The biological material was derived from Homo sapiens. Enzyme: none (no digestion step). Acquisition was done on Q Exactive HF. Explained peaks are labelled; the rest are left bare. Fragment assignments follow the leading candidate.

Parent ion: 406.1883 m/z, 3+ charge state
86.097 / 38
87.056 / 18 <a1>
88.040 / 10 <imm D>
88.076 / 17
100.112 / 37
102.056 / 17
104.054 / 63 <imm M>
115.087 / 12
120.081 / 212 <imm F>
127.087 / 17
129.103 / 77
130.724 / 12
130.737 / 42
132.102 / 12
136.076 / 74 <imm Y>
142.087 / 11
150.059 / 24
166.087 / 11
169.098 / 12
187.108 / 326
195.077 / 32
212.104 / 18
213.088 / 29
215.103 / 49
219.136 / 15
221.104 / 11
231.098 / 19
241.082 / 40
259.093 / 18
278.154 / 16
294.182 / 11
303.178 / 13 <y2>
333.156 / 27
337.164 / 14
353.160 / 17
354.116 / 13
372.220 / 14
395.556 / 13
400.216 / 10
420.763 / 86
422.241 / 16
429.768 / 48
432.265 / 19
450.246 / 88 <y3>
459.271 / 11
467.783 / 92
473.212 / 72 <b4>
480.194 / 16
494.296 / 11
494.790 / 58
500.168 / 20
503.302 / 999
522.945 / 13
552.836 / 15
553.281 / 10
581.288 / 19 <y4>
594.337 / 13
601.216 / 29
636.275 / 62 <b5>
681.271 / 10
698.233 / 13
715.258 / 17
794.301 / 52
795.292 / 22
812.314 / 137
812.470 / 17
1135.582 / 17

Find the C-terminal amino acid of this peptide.
R, that is, arginine.

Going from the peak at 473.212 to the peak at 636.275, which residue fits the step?
That is a gap of 163.063, so it matches tyrosine (Y) (residue mass 163.063).

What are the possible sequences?
NRSDYMFQR
Reliability: 0.95

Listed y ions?
y2, y3 and y4.

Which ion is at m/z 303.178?
The peak at m/z 303.178 belongs to y2, i.e. the last 2 residues (QR), charge 1+.

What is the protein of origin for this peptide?
Glutathione synthetase (GSS, P48637), residues 124 to 132.